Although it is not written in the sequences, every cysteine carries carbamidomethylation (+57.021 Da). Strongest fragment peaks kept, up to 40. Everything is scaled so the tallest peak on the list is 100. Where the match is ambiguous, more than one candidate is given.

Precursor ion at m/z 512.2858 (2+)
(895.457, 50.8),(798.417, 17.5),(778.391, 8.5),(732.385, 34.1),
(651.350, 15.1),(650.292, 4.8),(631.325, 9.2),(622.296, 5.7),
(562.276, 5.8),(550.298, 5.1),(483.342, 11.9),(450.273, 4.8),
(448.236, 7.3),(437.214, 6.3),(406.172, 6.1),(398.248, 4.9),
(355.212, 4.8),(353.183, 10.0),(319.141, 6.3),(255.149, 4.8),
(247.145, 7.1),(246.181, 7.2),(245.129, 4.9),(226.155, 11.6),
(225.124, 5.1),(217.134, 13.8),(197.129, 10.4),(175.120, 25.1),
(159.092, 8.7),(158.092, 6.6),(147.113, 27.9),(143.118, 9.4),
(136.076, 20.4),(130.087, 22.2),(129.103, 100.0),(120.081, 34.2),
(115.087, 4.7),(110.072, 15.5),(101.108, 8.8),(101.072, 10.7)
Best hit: KPFSNGFVK, probability 99%
Calculated monoisotopic mass: 1022.5549 Da; Precursor mass error: +2.1 ppm; Intensity explained: 60%; Cleavages seen: 7 of 8; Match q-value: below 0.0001; Species: Neurospora crassa; Measured neutral mass: 1022.557 Da; Stretches of unproven order: S4-N5
Ion assignments:
(895.457, 50.8) y8,(798.417, 17.5) y7,(778.391, 8.5) b7,(732.385, 34.1) ?,
(651.350, 15.1) y6,(650.292, 4.8) internal PFSNGF,(631.325, 9.2) b6,(622.296, 5.7) ?,
(562.276, 5.8) ?,(550.298, 5.1) ?,(483.342, 11.9) ?,(450.273, 4.8) y4,
(448.236, 7.3) y8^2,(437.214, 6.3) ?,(406.172, 6.1) internal FSNG,(398.248, 4.9) ?,
(355.212, 4.8) b3-H2O,(353.183, 10.0) ?,(319.141, 6.3) internal NGF,(255.149, 4.8) ?,
(247.145, 7.1) ?,(246.181, 7.2) y2,(245.129, 4.9) ?,(226.155, 11.6) b2,
(225.124, 5.1) ?,(217.134, 13.8) ?,(197.129, 10.4) ?,(175.120, 25.1) ?,
(159.092, 8.7) ?,(158.092, 6.6) ?,(147.113, 27.9) y1,(143.118, 9.4) ?,
(136.076, 20.4) ?,(130.087, 22.2) y1-NH3,(129.103, 100.0) y1-H2O,(120.081, 34.2) imm(F),
(115.087, 4.7) ?,(110.072, 15.5) ?,(101.108, 8.8) a1,(101.072, 10.7) ?

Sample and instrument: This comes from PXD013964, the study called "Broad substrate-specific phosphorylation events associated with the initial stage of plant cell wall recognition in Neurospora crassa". The material is from Neurospora crassa. Sample conditions: strain: FGSC 2489; genotype: wild type; medium: Vogel's salts, pre-grown on 2% sucrose; treatment: D-xylose; dose: 2 mM; time: 2 minute. Proteolysis: trypsin. Data acquired on Q Exactive.